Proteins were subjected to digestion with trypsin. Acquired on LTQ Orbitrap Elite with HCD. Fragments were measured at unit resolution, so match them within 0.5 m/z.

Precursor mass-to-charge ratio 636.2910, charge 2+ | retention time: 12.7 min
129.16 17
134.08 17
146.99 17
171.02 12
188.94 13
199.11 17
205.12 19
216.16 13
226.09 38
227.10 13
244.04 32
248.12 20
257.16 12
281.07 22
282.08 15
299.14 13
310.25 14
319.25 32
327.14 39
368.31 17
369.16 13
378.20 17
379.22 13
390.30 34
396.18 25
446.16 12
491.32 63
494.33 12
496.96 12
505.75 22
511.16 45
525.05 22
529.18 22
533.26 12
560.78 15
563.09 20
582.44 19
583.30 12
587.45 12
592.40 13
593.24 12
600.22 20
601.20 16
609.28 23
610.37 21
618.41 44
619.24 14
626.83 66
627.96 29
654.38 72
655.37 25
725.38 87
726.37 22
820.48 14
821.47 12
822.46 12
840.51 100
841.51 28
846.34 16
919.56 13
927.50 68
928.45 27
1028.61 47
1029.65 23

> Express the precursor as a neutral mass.
1270.567 Da, found by subtracting 1.00728 from the m/z and multiplying the difference by 2.

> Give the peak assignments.
248.12 [y2 +TK] | 319.25 [y3 +A] | 390.30 [y4 +A] | 491.32 [y5 +T] | 654.38 [y6 +Y] | 725.38 [y7 +A] | 840.51 [y8 +D] | 927.50 [y9 +S] | 1028.61 [y10 +T] | 244.04 [b2 +EN] | 618.41 [b6] | 129.16 [y1-H2O] | 822.46 [y8-H2O] | 226.09 [b2-H2O] | 327.14 [b3-H2O] | 529.18 [b5-H2O] | 600.22 [b6-H2O] | 216.16 [a2] | 626.83 [prec-H2O 2+] | 619.24 [b6 isotope] | 655.37 [y6 isotope] | 726.37 [y7 isotope] | 841.51 [y8 isotope] | 928.45 [y9 isotope] | 1029.65 [y10 isotope]

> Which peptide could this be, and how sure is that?
ENTSDAYTAATK
Confidence: high
Competing matches: nothing close